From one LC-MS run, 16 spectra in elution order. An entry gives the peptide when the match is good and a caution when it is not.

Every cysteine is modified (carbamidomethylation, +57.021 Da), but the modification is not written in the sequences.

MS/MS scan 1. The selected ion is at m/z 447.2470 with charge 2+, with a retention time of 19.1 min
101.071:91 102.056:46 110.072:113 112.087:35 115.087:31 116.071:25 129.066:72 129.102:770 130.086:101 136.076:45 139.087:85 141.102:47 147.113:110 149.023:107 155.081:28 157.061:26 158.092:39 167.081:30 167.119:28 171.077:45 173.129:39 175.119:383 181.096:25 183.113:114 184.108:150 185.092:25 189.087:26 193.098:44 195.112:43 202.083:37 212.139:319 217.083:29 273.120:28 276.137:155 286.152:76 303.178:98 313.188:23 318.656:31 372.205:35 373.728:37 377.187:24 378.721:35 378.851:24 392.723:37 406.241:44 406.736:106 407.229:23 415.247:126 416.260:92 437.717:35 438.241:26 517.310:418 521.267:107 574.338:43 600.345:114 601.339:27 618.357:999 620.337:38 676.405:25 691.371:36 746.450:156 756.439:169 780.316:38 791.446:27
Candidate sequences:
- M(ox)KTTIQR - 99%
Bond coverage: 6 of 6; From protein: ATP-dependent 6-phosphofructokinase, platelet type (PFKP, Q01813); Protein positions: 626-632; Measured neutral mass: 892.479 Da
Ion assignments: y_1 at 175.12; y_2 at 303.18; y_3 at 416.26; y_4 at 517.31; y_5 at 618.36; y_6 at 746.45; y_6^2 at 373.73; b_2 at 276.14; b_3 at 377.19; y_1-17 at 158.09; y_2-17 at 286.15; y_5-18 at 600.35; y_5-17 at 601.34; b_2-64 at 212.14; b_3-64 at 313.19; parent-64^2 at 415.25; parent-18^2 at 438.24; Q immonium at 101.07; R-17 immonium at 112.09

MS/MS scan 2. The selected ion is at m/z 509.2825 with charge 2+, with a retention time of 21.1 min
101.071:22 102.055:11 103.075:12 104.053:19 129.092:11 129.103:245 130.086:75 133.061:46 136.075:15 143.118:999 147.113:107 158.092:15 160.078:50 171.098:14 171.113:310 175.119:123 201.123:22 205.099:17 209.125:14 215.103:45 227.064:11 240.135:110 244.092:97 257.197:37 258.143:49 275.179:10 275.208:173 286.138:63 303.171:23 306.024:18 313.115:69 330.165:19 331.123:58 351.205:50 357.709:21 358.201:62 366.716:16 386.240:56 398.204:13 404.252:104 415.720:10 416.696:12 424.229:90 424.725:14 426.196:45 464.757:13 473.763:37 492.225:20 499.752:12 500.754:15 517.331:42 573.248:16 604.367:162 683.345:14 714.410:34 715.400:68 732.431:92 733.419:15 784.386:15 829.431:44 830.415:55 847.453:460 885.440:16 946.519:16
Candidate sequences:
- AVDQSIEKK - 99%
Bond coverage: 8 of 8; From protein: Lysosome membrane protein 2 (SCARB2, Q14108); Protein positions: 32-40; Measured neutral mass: 1016.550 Da
Ion assignments: y_1 at 147.11; y_2 at 275.21; y_3 at 404.25; y_4 at 517.33; y_5 at 604.37; y_6 at 732.43; y_6^2 at 366.72; y_7 at 847.45; y_7^2 at 424.23; y_8 at 946.52; y_8^2 at 473.76; b_2 at 171.11; b_3 at 286.14; y_1-18 at 129.10; y_1-17 at 130.09; y_2-18 at 257.20; y_3-18 at 386.24; y_6-18 at 714.41; y_6-17 at 715.40; y_6-18^2 at 357.71; y_6-17^2 at 358.20; y_7-17^2 at 415.72; y_8-18^2 at 464.76; a_2 at 143.12; a_3 at 258.14; SI internal at 201.12; VD internal at 215.10; DQ internal at 244.09; DQS-18 internal at 313.12; SIE internal at 330.17; DQS internal at 331.12; Q immonium at 101.07; E immonium at 102.06

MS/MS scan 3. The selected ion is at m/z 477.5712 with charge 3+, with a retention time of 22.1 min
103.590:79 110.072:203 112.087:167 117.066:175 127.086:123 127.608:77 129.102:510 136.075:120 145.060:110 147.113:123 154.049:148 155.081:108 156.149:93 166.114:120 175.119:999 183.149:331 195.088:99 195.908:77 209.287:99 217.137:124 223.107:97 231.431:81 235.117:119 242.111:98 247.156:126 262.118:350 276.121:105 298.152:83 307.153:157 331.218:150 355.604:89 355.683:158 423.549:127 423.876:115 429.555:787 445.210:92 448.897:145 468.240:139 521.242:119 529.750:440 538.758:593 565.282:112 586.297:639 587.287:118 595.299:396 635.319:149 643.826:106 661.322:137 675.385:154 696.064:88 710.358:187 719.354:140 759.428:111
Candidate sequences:
- SGPLEESERDRR - 90%
Bond coverage: 5 of 11; From protein: Coiled-coil domain-containing protein 9 (CCDC9, Q9Y3X0); Protein positions: 202-213; Measured neutral mass: 1429.692 Da
Ion assignments: y_1 at 175.12; y_2 at 331.22; y_2^2 at 166.11; y_8^2 at 538.76; y_9^2 at 595.30; y_10^2 at 643.83; y_10^3 at 429.56; b_2 at 145.06; b_3 at 242.11; y_8-18^2 at 529.75; y_9-18^2 at 586.30; y_10-17^2 at 635.32; a_2 at 117.07; R-17 immonium at 112.09

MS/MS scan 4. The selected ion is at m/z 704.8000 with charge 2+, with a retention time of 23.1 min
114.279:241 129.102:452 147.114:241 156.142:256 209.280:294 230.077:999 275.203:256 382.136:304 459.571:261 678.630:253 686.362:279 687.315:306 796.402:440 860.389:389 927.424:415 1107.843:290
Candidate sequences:
- DNSTMGYM(ox)M(ox)AKK - 75%
- DNSTM(ox)GYM(ox)MAKK - 5%
- other - 20%
Measured neutral mass: 1407.585 Da
Ion assignments under the best match: y_1 at 147.11; y_2 at 275.20; y_7 at 860.39; b_2 at 230.08; y_1-18 at 129.10; y_7-64 at 796.40

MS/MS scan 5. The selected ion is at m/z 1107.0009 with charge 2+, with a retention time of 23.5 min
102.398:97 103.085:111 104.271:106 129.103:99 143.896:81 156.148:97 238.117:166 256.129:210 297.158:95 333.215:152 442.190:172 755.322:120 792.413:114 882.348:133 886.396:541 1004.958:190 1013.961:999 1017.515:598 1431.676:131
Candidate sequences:
- ADPGTPENGNDQPQSDKESVK - 90%
Bond coverage: 6 of 20; From protein: Endomucin (EMCN, Q9ULC0); Protein positions: 219-239; Measured neutral mass: 2211.987 Da
Ion assignments: y_3 at 333.22; y_7 at 792.41; y_9 at 1017.52; y_13 at 1431.68; y_16^2 at 886.40; y_19^2 at 1013.96; b_5 at 442.19; y_1-18 at 129.10; y_19-18^2 at 1004.96; a_3 at 256.13

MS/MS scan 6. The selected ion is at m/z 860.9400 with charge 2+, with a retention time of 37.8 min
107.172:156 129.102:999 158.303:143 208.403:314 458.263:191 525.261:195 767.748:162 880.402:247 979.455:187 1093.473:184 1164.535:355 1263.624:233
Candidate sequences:
- SIKEVANVCNQSLMK - 90%
Bond coverage: 4 of 14; From protein: Protein VAC14 homolog (VAC14, Q08AM6); Protein positions: 316-330; Measured neutral mass: 1719.865 Da
Ion assignments: y_7 at 880.40; y_8 at 979.46; y_10 at 1164.54; y_11 at 1263.62; b_4 at 458.26; y_1-18 at 129.10

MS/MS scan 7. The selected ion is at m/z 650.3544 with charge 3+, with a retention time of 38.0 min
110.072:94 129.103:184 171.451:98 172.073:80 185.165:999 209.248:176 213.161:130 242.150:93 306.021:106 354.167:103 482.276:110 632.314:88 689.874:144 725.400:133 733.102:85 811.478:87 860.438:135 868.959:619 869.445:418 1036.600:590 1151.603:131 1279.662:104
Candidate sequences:
- VLGTEAVQDPTKVEAHVR - 90%
Bond coverage: 7 of 17; From protein: U4/U6 small nuclear ribonucleoprotein Prp3 (PRPF3, O43395); Protein positions: 484-501; Measured neutral mass: 1948.041 Da
Ion assignments: y_4 at 482.28; y_9 at 1036.60; y_10 at 1151.60; y_11 at 1279.66; y_12^2 at 689.87; y_13^2 at 725.40; y_16^2 at 868.96; b_2 at 213.16; y_16-17^2 at 860.44; a_2 at 185.17; H immonium at 110.07

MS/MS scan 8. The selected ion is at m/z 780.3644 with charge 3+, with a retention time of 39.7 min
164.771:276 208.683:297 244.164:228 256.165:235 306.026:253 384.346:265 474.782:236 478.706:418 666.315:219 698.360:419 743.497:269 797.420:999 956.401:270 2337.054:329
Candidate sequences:
- NGQRLEVPVEM(ox)NPEGYM(ox)TSR - 60%
- other - 40%
Measured neutral mass: 2338.071 Da
Ion assignments: y_8 at 956.40; y_8^2 at 478.71; b_6 at 698.36; b_7 at 797.42

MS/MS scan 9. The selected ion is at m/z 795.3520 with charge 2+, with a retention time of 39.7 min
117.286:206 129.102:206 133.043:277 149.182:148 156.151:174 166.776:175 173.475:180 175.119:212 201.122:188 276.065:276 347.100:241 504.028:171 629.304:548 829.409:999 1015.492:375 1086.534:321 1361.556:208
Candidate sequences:
- EVCDAWSLTHSER - 90%
Bond coverage: 5 of 12; From protein: Engulfment and cell motility protein 3 (ELMO3, Q96BJ8); Protein positions: 36-48; Measured neutral mass: 1588.689 Da
Ion assignments: y_1 at 175.12; y_5 at 629.30; y_7 at 829.41; y_8 at 1015.49; y_9 at 1086.53; a_2 at 201.12; CD internal at 276.07; CDA internal at 347.10; C(cam) immonium at 133.04

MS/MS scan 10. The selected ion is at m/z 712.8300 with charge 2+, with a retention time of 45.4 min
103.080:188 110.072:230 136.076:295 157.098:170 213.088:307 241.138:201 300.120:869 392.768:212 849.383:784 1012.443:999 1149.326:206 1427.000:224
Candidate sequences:
- SPDIYGCLSGAER - 90%
Bond coverage: 3 of 12; From protein: Kelch domain-containing protein 7A (KLHDC7A, Q5VTJ3); Protein positions: 468-480; Measured neutral mass: 1423.645 Da
Ion assignments: y_8 at 849.38; y_9 at 1012.44; b_3 at 300.12; a_2 at 157.10; PD internal at 213.09; Y immonium at 136.08

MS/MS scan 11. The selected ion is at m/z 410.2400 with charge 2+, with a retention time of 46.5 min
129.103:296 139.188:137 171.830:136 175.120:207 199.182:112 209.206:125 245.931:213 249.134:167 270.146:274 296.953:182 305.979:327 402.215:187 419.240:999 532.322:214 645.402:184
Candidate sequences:
- SSIIPFR - 98%
Bond coverage: 4 of 6; From protein: Protein zer-1 homolog (ZER1, Q7Z7L7); Protein positions: 314-320; Measured neutral mass: 818.465 Da
Ion assignments: y_1 at 175.12; y_3 at 419.24; y_4 at 532.32; y_5 at 645.40; y_3-17 at 402.22; b_3-18 at 270.15

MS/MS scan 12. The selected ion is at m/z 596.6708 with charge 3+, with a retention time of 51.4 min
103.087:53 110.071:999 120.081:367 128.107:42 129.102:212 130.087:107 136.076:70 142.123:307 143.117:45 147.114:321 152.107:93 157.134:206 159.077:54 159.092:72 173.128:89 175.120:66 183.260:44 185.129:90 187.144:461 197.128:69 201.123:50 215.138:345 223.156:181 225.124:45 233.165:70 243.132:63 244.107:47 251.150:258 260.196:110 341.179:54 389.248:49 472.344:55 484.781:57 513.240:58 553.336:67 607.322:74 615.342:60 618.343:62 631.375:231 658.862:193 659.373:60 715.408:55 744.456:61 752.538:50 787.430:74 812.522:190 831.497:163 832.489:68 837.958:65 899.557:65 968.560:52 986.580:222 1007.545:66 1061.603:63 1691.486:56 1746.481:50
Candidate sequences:
- LTGSLSGWSSPKDVILK - 99%
Bond coverage: 12 of 16; From protein: Aconitate hydratase, mitochondrial (ACO2, Q99798); Protein positions: 234-250; Measured neutral mass: 1786.991 Da
Ion assignments: y_1 at 147.11; y_2 at 260.20; y_3^2 at 187.14; y_4 at 472.34; y_7 at 812.52; y_8 at 899.56; y_9 at 986.58; y_11^2 at 615.34; y_12^2 at 658.86; y_13^2 at 715.41; y_15^2 at 787.43; y_16^2 at 837.96; b_2 at 215.14; y_1-18 at 129.10; y_1-17 at 130.09; y_9-18 at 968.56; b_2-18 at 197.13; b_4-18 at 341.18; PKDVI internal at 553.34; W immonium at 159.09

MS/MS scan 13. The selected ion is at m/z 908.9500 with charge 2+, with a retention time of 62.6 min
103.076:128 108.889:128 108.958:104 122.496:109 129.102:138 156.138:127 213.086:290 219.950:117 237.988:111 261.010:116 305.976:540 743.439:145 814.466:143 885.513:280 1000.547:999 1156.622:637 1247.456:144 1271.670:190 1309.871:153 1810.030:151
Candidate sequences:
- ETLDSDGVDAAALAELAR - 90%
Bond coverage: 6 of 17; From protein: Exocyst complex component 3-like protein 4 (EXOC3L4, Q17RC7); Protein positions: 199-216; Measured neutral mass: 1815.885 Da
Ion assignments: y_7 at 743.44; y_8 at 814.47; y_9 at 885.51; y_10 at 1000.55; y_12 at 1156.62; y_13 at 1271.67; b_2-18 at 213.09

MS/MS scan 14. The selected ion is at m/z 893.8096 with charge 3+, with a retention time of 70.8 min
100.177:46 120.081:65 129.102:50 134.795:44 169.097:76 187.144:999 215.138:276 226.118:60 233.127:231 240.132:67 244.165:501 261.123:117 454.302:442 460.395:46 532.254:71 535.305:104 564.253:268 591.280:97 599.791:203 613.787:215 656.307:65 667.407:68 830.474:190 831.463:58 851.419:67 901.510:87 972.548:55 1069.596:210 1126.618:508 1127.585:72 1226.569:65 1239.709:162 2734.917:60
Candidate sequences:
- TIPYSDKLFEM(ox)VLGPAAYNVPLPK - 90%
Bond coverage: 10 of 23; From protein: MICOS complex subunit MIC60 (IMMT, Q16891); Protein positions: 78-101; Measured neutral mass: 2678.407 Da
Ion assignments: y_2 at 244.17; y_4 at 454.30; y_6 at 667.41; y_7 at 830.47; y_8 at 901.51; y_9 at 972.55; y_10 at 1069.60; y_10^2 at 535.31; y_11 at 1126.62; y_12 at 1239.71; b_2 at 215.14; y_1-18 at 129.10; a_2 at 187.14; PA internal at 169.10; GPA internal at 226.12; PY-28 internal at 233.13; PAA internal at 240.13; PY internal at 261.12; PYSDK internal at 591.28; F immonium at 120.08

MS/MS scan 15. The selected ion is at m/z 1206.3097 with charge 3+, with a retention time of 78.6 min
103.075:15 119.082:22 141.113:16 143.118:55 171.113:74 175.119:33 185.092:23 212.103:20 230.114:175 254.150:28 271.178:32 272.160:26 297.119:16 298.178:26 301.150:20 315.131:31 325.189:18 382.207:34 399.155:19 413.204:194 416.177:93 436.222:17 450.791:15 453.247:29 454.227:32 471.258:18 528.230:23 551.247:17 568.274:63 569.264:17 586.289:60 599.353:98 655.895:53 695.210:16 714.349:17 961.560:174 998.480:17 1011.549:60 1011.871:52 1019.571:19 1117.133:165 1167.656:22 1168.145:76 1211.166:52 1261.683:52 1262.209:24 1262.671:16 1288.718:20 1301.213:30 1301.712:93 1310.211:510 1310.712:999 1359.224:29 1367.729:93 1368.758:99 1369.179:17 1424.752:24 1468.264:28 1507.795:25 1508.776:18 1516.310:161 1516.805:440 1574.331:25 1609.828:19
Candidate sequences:
- GLTQADPSLDPTSTPVDNLAAEILPAELRETLLR - 90%
Bond coverage: 15 of 33; From protein: Protein Hook homolog 2 (HOOK2, Q96ED9); Protein positions: 430-463; Measured neutral mass: 3615.907 Da
Ion assignments: y_1 at 175.12; y_7^2 at 450.79; y_10^2 at 599.35; y_11^2 at 655.90; y_17^2 at 961.56; y_20^2 at 1117.13; y_21^2 at 1167.66; y_22^2 at 1211.17; y_23^2 at 1261.68; y_24^2 at 1310.21; y_25^2 at 1367.73; y_28^2 at 1516.31; b_2 at 171.11; b_3 at 272.16; b_5 at 471.26; b_6 at 586.29; b_10 at 998.48; y_2-17 at 271.18; y_24-18^2 at 1301.21; y_24-17^2 at 1301.71; y_25-17^2 at 1359.22; y_28-17^2 at 1507.80; b_3-18 at 254.15; b_4-18 at 382.21; b_5-18 at 453.25; b_5-17 at 454.23; b_6-18 at 568.27; b_6-17 at 569.26; a_2 at 143.12; PS internal at 185.09; TQ-18 internal at 212.10; TQ internal at 230.11; PSL internal at 298.18; TQA internal at 301.15; QAD internal at 315.13; DPSL internal at 413.20; TQAD internal at 416.18; y_24^2 iso1 at 1310.71; y_28^2 iso1 at 1516.81

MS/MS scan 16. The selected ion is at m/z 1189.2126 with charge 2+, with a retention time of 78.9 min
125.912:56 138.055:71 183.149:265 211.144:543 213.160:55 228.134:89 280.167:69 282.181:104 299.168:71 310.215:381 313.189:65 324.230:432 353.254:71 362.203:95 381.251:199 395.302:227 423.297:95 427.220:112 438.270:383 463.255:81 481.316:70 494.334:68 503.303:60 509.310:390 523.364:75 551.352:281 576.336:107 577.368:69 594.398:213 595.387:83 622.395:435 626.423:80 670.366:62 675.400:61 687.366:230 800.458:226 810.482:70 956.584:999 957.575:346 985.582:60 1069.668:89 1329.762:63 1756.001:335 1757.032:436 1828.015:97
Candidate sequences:
- LPLVQAPSLEFLIPALVLTSQK - 99%
Bond coverage: 11 of 21; From protein: Solute carrier family 23 member 3 (SLC23A3, Q6PIS1); Protein positions: 108-129; Measured neutral mass: 2376.411 Da
Ion assignments: y_3 at 362.20; y_4 at 463.26; y_5 at 576.34; y_6 at 675.40; y_9 at 956.58; y_10 at 1069.67; y_16 at 1756.00; b_2 at 211.14; b_3 at 324.23; b_4 at 423.30; b_5 at 551.35; b_6 at 622.40; a_2 at 183.15; a_4 at 395.30; a_5 at 523.36; a_6 at 594.40; LV internal at 213.16; VQ internal at 228.13; IPA internal at 282.18; PLV internal at 310.22; PALV internal at 381.25; PSLE internal at 427.22; PLVQ internal at 438.27; PALVL internal at 494.33; PLVQA internal at 509.31

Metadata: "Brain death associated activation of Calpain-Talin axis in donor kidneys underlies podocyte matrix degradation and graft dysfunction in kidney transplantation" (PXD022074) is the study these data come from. The sample is from Homo sapiens. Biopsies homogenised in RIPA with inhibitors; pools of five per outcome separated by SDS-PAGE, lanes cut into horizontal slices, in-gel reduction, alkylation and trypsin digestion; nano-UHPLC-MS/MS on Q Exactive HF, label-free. Sample conditions: run type: fraction series; material: kidney cortex biopsy, pooled; fraction: gel slice 09. Digestion was done with trypsin. Mass spectrometer used: Q Exactive HF.